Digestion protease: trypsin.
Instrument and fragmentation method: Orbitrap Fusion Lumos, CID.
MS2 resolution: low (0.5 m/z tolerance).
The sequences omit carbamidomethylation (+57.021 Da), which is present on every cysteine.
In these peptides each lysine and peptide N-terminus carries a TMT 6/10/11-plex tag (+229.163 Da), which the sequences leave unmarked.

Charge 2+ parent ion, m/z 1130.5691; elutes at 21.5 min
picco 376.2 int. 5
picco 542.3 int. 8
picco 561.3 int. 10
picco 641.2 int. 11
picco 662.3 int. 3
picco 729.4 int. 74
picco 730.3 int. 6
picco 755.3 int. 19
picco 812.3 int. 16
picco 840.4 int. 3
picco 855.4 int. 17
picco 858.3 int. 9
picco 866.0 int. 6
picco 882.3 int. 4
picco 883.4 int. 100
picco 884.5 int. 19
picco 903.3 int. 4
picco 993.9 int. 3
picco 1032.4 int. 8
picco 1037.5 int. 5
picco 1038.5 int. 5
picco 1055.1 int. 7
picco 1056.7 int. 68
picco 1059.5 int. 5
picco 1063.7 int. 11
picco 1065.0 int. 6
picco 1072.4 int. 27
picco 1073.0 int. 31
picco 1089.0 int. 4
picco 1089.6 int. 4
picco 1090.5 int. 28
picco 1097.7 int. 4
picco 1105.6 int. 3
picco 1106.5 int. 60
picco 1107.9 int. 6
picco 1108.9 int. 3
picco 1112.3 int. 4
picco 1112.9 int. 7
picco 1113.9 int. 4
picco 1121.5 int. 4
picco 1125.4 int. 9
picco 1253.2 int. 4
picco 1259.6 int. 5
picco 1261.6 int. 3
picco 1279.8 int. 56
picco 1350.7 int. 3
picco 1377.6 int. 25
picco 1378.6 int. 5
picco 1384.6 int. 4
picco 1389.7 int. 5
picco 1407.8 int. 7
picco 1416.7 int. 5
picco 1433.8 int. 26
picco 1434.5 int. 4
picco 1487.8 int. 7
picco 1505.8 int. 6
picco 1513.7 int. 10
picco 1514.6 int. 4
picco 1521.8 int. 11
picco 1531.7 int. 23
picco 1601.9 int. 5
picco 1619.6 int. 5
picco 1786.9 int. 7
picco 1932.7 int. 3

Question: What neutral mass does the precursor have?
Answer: 2259.124 Da, i.e. (m/z − 1.00728) × 2.

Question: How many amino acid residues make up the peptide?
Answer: 18 residues long.

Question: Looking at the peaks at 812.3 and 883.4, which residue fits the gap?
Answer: The observed gap, 71.1, agrees with the residue mass of alanine (A), 71.0.

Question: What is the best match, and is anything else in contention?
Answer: PSQVNGAPGS(ph)PTEPAGQK (confident, 99%)

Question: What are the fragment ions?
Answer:
y1 376.2
b3 542.3
y3 561.3
b4 641.2
y5 729.4
y5 isotope 730.3
b5 755.3
b6 812.3
y6-H2O 840.4
a7 855.4
y6 858.3
b7 883.4
b7 isotope 884.5
b9 1037.5
y8-H2O 1038.5
y8 1056.7
b10-H3PO4 1106.5
precursor-H2O++ 1121.5
y9-H3PO4 1125.4
y12-H3PO4 1350.7
y11 1377.6
y11 isotope 1378.6
b12-H2O 1384.6
y13-H3PO4 1407.8
b13-H3PO4 1433.8
b13-H2O 1513.7
y14-H3PO4 1521.8
b13 1531.7
b15-H3PO4 1601.9
y14 1619.6
b17-H3PO4 1786.9